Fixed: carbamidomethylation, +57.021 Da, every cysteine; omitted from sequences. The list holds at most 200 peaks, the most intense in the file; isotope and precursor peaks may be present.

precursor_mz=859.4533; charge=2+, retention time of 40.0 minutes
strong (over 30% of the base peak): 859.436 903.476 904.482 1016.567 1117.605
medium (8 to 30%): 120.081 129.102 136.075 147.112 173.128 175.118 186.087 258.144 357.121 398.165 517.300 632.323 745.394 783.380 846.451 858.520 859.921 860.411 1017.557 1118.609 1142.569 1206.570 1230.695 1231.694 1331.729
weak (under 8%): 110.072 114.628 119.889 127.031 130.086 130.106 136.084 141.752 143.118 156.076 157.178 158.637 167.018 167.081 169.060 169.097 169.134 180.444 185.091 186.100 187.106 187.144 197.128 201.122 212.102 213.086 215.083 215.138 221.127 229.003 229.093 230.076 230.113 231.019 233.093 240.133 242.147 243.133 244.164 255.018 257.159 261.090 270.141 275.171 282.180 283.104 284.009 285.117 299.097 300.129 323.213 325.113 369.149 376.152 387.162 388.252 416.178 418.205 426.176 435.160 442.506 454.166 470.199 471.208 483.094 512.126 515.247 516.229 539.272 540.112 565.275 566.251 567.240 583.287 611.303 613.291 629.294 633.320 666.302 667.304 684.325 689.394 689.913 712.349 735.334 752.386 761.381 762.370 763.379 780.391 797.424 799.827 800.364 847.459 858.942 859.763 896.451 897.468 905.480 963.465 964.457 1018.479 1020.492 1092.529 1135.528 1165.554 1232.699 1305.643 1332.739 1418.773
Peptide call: ANNSTLTIGTIDEIQK
Assignment confidence: confident
Modified residues: none; Mass error: +1.5 ppm; Share of listed intensity explained: 48%; Bond coverage: 14 of 15; Protein: DNA damage-binding protein 1 (DDB1, Q16531); Protein's organism: Homo sapiens; Residues the ladder does not order: A1-N2
Assigned peaks: 129.10 y1-H2O | 130.09 y1-NH3 | 130.11 y1-H2O isotope | 147.11 y1 | 169.06 b2-NH3 | 186.09 b2 | 187.14 int TL-CO | 197.13 int TL-H2O | 215.14 int TL | 229.09 int NN | 242.15 int IQ | 243.13 int EI | 257.16 y2-H2O | 258.14 y2-NH3 | 275.17 y2 | 283.10 b3-NH3 | 300.13 b3 | 369.15 b4-H2O | 387.16 b4 | 388.25 y3 | 470.20 b5-H2O | 517.30 y4 | 583.29 b6-H2O | 632.32 y5 | 684.33 b7-H2O | 745.39 y6 | 797.42 b8-H2O | 846.45 y7 | 847.46 y7 isotope | 903.48 y8 | 904.48 y8 isotope | 905.48 y8 2nd isotope | 1016.57 y9 | 1117.61 y10 | 1118.61 y10 isotope | 1230.70 y11 | 1231.69 y11 isotope | 1232.70 y11 2nd isotope | 1331.73 y12 | 1332.74 y12 isotope | 1418.77 y13

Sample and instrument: Origin (species): Homo sapiens. MS/MS fragmentation: HCD.